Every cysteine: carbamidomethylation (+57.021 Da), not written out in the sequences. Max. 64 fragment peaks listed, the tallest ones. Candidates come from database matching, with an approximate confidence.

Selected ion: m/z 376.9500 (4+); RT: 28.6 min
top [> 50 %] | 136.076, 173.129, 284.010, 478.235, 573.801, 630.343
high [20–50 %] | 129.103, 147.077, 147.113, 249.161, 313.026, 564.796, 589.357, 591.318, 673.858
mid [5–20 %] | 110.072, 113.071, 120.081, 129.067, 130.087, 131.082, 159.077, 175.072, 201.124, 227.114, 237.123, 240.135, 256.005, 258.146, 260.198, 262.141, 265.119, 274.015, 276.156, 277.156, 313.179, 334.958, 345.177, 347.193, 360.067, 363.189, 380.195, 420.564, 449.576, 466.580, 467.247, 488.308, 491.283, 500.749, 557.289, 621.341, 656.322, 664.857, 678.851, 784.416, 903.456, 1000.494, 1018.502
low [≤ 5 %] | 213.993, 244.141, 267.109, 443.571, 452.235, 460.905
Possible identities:
* ASSLSRPWEKTDK 99%
Chemical formula: C65H105N19O22
Intensity explained: 39%
Cleavages seen: 8 of 12
Protein match: Pleckstrin homology domain-containing family O member 1 (PLEKHO1, Q53GL0)
Measured neutral mass: 1503.771 Da
Assigned peaks:
147.113,y1
262.141,y2
363.189,y3
491.283,y4
903.456,y7
452.235,y7^2+
573.801,y9^2+
630.343,y10^2+
420.564,y10^3+
673.858,y11^2+
449.576,y11^3+
159.077,b2
129.103,y1-H2O
130.087,y1-NH3
345.177,y3-H2O
564.796,y9-H2O^2+
621.341,y10-H2O^2+
664.857,y11-H2O^2+
131.082,a2

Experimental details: Derived from Homo sapiens. For digestion, trypsin was used. The method of fragmentation was HCD.